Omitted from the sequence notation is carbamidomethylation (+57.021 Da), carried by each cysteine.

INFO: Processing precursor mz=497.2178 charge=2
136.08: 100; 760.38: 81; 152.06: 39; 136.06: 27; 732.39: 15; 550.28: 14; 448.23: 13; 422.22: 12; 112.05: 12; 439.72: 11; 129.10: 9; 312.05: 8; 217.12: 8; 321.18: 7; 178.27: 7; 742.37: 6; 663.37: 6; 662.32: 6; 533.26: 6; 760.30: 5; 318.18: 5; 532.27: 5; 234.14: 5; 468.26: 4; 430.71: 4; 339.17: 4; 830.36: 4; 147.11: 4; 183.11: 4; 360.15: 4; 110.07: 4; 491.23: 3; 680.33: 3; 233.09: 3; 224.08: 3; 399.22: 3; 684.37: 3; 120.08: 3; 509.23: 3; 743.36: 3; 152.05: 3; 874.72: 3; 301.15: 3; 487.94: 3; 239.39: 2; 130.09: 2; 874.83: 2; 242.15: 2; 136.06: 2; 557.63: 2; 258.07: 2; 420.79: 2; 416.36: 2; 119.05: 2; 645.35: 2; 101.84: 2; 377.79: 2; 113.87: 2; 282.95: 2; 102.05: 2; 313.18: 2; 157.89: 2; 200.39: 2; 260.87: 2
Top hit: YS(ph)IQTSSK [99%]
Molecular formula: C39H65N10O18P | Measured neutral mass: 992.421 Da | Stretches of unproven order: none
Fragment annotation:
136.08: 100 (imm(Y)); 760.38: 81 (?); 152.06: 39 (?); 136.06: 27 (?); 732.39: 15 (y7-H3PO4); 550.28: 14 (y5); 448.23: 13 (precursor-H3PO4(2+)); 422.22: 12 (y4); 112.05: 12 (?); 439.72: 11 (?); 129.10: 9 (y1-H2O); 312.05: 8 (?); 217.12: 8 (y2-NH3); 321.18: 7 (y3); 178.27: 7 (?); 742.37: 6 (?); 663.37: 6 (y6); 662.32: 6 (?); 533.26: 6 (y5-NH3); 760.30: 5 (?); 318.18: 5 (?); 532.27: 5 (y5-H2O); 234.14: 5 (y2); 468.26: 4 (?); 430.71: 4 (?); 339.17: 4 (?); 830.36: 4 (y7); 147.11: 4 (y1); 183.11: 4 (?); 360.15: 4 (?); 110.07: 4 (?); 491.23: 3 (?); 680.33: 3 (?); 233.09: 3 (b2-H3PO4); 224.08: 3 (?); 399.22: 3 (?); 684.37: 3 (?); 120.08: 3 (?); 509.23: 3 (?); 743.36: 3 (?); 152.05: 3 (?); 874.72: 3 (?); 301.15: 3 (?); 487.94: 3 (?); 239.39: 2 (?); 130.09: 2 (y1-NH3); 874.83: 2 (?); 242.15: 2 (int. IQ); 136.06: 2 (?); 557.63: 2 (?); 258.07: 2 (?); 420.79: 2 (?); 416.36: 2 (?); 119.05: 2 (?); 645.35: 2 (y6-H2O); 101.84: 2 (?); 377.79: 2 (?); 113.87: 2 (?); 282.95: 2 (?); 102.05: 2 (?); 313.18: 2 (?); 157.89: 2 (?); 200.39: 2 (?); 260.87: 2 (?)

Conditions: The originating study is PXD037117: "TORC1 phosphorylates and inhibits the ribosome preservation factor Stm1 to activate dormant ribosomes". The study covers Saccharomyces cerevisiae and Homo sapiens. Conditions of this sample: extract: phosphopeptides (Fe(III)-IMAC enrichment). The instrument used was Orbitrap Fusion Lumos.